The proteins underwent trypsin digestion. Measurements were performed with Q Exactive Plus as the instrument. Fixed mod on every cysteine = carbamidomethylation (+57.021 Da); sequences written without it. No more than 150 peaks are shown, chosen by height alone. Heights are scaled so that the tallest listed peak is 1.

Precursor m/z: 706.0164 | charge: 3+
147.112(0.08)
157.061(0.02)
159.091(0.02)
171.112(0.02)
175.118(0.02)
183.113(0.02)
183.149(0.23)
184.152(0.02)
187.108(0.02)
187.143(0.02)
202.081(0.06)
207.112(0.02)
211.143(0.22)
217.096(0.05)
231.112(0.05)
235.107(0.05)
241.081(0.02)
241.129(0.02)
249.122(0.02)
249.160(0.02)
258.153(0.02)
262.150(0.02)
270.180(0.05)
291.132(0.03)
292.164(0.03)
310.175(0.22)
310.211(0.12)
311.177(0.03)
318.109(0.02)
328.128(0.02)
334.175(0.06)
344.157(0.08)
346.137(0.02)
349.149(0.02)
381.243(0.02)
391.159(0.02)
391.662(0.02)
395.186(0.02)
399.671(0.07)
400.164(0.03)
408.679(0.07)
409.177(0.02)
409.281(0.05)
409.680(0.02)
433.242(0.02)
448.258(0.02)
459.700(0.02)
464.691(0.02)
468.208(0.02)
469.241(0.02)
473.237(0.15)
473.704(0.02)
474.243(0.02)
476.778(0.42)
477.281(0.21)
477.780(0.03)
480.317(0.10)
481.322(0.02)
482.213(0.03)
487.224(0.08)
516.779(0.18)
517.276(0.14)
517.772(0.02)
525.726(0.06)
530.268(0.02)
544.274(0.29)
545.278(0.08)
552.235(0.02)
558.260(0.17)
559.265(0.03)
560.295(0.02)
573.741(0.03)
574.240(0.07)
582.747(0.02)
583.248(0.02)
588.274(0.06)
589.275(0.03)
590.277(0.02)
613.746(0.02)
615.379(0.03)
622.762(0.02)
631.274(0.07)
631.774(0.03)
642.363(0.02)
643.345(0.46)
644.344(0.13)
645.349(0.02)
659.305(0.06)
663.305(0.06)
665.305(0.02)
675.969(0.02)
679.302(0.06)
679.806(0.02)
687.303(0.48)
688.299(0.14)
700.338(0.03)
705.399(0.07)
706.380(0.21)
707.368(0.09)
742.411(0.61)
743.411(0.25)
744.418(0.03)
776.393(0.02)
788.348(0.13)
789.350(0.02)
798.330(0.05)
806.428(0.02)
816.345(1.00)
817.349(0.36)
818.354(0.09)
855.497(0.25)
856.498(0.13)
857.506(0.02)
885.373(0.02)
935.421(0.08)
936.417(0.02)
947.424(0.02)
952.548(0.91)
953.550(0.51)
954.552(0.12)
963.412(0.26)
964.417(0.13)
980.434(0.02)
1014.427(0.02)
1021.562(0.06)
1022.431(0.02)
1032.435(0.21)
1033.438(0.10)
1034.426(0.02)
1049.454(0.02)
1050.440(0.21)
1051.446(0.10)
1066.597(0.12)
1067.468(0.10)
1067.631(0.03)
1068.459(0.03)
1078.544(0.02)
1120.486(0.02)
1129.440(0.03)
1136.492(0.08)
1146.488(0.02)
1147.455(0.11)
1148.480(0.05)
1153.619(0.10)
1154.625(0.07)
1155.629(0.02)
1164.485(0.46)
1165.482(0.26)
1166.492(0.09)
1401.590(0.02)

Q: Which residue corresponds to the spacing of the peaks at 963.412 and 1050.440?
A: Gap of 87.028 observed, consistent with residue mass 87.032 for serine (S).

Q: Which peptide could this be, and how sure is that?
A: TRDNAEEFSNPLVVAYYK
How sure: secure, 99%

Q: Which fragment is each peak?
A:
| m/z | ion |
|---|---|
| 147.112 | y1+ |
| 171.112 | int VA |
| 183.149 | int PL-CO |
| 184.152 | int PL-CO 13C |
| 202.081 | int SN |
| 211.143 | int PL |
| 235.107 | b4-H2O++ |
| 241.129 | b2-NH3+ |
| 258.153 | b2+ |
| 270.180 | int VVA |
| 292.164 | y2-H2O+ |
| 310.175 | y2+ |
| 310.211 | int PLV |
| 311.177 | y2+ 13C |
| 334.175 | int VAY |
| 344.157 | b6++ |
| 349.149 | int FSN |
| 399.671 | b7-H2O++ |
| 400.164 | b7-NH3++ |
| 408.679 | b7++ |
| 409.177 | b7++ 13C |
| 409.281 | int PLVV |
| 409.680 | b7++ 13C2 |
| 433.242 | int VVAY |
| 473.237 | y3+ |
| 474.243 | y3+ 13C |
| 476.778 | y8++ |
| 477.281 | y8++ 13C |
| 477.780 | y8++ 13C2 |
| 480.317 | int PLVVA |
| 481.322 | int PLVVA 13C |
| 482.213 | b8++ |
| 487.224 | b4+ |
| 525.726 | b9++ |
| 530.268 | a5+ |
| 544.274 | y4+ |
| 545.278 | y4+ 13C |
| 558.260 | b5+ |
| 559.265 | b5+ 13C |
| 573.741 | b10-H2O++ |
| 582.747 | b10++ |
| 583.248 | b10++ 13C |
| 622.762 | b11-NH3++ |
| 631.274 | b11++ |
| 631.774 | b11++ 13C |
| 643.345 | y5+ |
| 644.344 | y5+ 13C |
| 645.349 | y5+ 13C2 |
| 659.305 | a6+ |
| 679.302 | b12-NH3++ |
| 679.806 | b12-NH3++ 13C |
| 687.303 | b6+ |
| 700.338 | prec-NH3+++ |
| 742.411 | y6+ |
| 743.411 | y6+ 13C |
| 744.418 | y6+ 13C2 |
| 788.348 | a7+ |
| 789.350 | a7+ 13C |
| 798.330 | b7-H2O+ |
| 816.345 | b7+ |
| 817.349 | b7+ 13C |
| 818.354 | b7+ 13C2 |
| 855.497 | y7+ |
| 856.498 | y7+ 13C |
| 857.506 | y7+ 13C2 |
| 935.421 | a8+ |
| 936.417 | a8+ 13C |
| 952.548 | y8+ |
| 953.550 | y8+ 13C |
| 954.552 | y8+ 13C2 |
| 963.412 | b8+ |
| 964.417 | b8+ 13C |
| 1032.435 | b9-H2O+ |
| 1033.438 | b9-H2O+ 13C |
| 1050.440 | b9+ |
| 1051.446 | b9+ 13C |
| 1066.597 | y9+ |
| 1136.492 | a10+ |
| 1147.455 | b10-NH3+ |
| 1153.619 | y10+ |
| 1154.625 | y10+ 13C |
| 1155.629 | y10+ 13C2 |
| 1164.485 | b10+ |
| 1165.482 | b10+ 13C |
| 1166.492 | b10+ 13C2 |